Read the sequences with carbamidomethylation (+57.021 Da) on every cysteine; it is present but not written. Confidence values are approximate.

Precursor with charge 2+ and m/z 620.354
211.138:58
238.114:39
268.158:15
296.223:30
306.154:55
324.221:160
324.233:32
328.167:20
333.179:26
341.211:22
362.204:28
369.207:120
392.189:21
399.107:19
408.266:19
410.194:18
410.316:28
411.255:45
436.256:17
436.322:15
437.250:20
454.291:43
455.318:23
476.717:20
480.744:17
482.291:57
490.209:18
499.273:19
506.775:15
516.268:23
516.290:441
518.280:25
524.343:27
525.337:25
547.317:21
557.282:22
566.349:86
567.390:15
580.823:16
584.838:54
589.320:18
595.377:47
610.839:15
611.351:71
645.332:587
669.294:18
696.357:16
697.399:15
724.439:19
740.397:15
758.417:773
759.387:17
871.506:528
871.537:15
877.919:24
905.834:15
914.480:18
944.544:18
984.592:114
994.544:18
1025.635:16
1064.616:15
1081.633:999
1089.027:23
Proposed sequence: ASPILLEPIMR
Posterior probability: 0.99
Intensity explained: 79%; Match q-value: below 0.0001; Residues the ladder does not order: P8-I9, M10-R11
Peaks accounted for:
238.114	b3-H2O
306.154	y2
369.207	b4
411.255	internal SPIL
436.256	y7^2
482.291	b5
499.273	y4-NH3
516.290	y4
566.349	internal PILLE
584.838	y10^2
595.377	b6
611.351	parent-H2O^2
645.332	y5
740.397	y6-H2O
758.417	y6
871.506	y7
984.592	y8
1064.616	y9-NH3
1081.633	y9

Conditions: Proteins were cut into peptides with trypsin.